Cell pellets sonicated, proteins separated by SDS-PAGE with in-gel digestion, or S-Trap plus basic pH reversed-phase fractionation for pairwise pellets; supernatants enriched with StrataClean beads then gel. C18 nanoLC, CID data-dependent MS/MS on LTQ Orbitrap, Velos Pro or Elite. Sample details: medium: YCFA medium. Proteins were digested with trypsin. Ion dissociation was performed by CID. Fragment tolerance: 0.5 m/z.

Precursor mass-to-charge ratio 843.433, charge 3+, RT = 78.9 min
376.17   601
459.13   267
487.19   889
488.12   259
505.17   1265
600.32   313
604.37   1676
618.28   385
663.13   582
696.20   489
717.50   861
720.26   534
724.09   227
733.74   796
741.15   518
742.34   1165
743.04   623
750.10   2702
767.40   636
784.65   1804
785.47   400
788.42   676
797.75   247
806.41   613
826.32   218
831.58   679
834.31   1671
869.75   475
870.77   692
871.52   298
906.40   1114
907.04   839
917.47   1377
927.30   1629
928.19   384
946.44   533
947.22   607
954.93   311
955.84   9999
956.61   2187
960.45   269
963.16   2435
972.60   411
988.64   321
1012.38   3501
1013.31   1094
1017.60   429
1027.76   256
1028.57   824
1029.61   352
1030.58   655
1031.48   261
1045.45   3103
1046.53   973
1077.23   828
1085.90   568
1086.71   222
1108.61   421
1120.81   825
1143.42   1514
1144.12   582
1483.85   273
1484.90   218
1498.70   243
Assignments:
376.17,y3
505.17,y4
604.37,y5
717.50,y6
788.42,y7
917.47,y8
1030.58,y9
1143.42,y10
1483.85,y13
742.34,y13^2
1144.12,y20^2
831.58,b7
946.44,b8
1045.45,b9
1498.70,b13
750.10,b13^2
806.41,b14^2
906.40,b16^2
963.16,b17^2
1012.38,b18^2
1077.23,b19^2
1120.81,b20^2
487.19,y4-18
1028.57,b9-17
488.12,y4-18 13C
1029.61,b9-17 13C
1031.48,y9 13C
1046.53,b9 13C
1484.90,y13 13C
Suggested sequence: QLLANYQDVPENLIEAIVESNR (high, 90%)
PTMs: none | Share of listed intensity explained: 50% | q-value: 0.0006